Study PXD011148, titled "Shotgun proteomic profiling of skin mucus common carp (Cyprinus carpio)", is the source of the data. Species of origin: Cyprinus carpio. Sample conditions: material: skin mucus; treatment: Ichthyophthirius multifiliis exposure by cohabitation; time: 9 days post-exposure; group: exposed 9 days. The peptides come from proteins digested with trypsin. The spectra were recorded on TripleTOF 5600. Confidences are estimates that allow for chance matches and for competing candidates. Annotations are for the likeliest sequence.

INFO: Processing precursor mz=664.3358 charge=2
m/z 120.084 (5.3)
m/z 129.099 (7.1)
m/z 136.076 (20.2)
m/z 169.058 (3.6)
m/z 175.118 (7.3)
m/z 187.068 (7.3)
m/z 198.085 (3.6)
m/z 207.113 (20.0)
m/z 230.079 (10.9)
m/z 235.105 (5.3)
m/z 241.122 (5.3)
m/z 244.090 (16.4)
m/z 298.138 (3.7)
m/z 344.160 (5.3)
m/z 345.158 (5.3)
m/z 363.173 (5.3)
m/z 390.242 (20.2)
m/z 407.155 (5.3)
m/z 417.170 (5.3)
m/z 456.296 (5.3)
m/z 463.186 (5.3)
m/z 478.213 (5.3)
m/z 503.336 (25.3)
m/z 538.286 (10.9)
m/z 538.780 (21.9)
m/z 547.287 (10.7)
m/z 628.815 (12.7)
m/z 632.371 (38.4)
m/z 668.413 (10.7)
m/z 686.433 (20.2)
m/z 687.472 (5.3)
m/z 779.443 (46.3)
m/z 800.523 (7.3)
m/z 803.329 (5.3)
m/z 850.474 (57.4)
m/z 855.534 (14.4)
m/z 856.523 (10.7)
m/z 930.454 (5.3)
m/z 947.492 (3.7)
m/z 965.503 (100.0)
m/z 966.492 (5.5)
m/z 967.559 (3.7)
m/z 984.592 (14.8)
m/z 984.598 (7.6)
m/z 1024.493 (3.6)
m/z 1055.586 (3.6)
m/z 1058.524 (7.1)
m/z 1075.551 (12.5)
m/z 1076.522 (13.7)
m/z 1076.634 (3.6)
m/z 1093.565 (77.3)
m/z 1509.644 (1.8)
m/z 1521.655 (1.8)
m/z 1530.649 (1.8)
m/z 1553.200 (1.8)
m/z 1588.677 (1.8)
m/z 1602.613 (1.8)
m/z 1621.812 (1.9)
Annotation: 175.118 (y1); 390.242 (y3); 503.336 (y4); 632.371 (y5); 779.443 (y6); 850.474 (y7); 965.503 (y8); 1093.565 (y9); 547.287 (y9++); 628.815 (y10++); 235.105 (b2); 363.173 (b3); 947.492 (y8-H2O); 1075.551 (y9-H2O); 1076.522 (y9-NH3); 538.286 (y9-H2O++); 538.780 (y9-NH3++); 345.158 (b3-H2O); 207.113 (a2); 244.090 (QD internal); 407.155 (YQD internal); 136.076 (immonium Y)
Sequence: AYQDAFEISKR
Probability: 0.99
Alternative assignments: none
Modifications: none
Chemical formula: C59H90N16O19
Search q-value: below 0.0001